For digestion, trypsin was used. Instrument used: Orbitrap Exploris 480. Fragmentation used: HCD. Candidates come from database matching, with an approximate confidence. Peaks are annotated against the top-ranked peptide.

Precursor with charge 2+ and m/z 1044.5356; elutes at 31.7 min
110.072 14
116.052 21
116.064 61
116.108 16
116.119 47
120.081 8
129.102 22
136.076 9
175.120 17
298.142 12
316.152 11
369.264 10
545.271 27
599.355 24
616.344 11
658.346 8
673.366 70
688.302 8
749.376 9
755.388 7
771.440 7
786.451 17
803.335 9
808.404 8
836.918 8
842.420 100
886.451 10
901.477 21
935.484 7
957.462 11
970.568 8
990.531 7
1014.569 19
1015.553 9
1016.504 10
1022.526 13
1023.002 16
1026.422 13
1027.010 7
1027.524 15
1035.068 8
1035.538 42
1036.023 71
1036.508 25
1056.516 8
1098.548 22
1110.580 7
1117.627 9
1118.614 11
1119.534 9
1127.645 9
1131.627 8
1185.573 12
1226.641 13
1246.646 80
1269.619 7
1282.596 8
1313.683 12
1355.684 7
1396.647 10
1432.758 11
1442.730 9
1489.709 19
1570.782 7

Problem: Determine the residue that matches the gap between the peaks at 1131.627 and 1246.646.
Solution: Here the gap is 115.019, a match for aspartate (D) with its residue mass of 115.027.

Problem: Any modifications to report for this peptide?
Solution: No, there is none to report.

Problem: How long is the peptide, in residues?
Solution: 18 amino acid residues.

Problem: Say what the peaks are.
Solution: 120.081: immonium F, 136.076: immonium Y, 175.120: y1, 369.264: b3, 599.355: b5, 658.346: b12-H2O++, 755.388: y6, 842.420: y7, 957.462: b17++, 1035.538: p-H2O++, 1036.023: p-NH3++, 1056.516: y9, 1131.627: b10, 1246.646: b11, 1269.619: y11, 1432.758: b13, 1489.709: y13

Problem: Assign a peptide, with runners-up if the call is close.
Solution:
1. VLRTEGYNVVDSVFYNGR (prob. 0.99)
Probably mixed in: KLFEQSGLSPDDLLPGTDR, 2+, precursor 1044.54. Ions: 545.271: y5, 771.440: y7, 990.531: b9, 1098.548: y10, 1355.684: y13, 1570.782: y15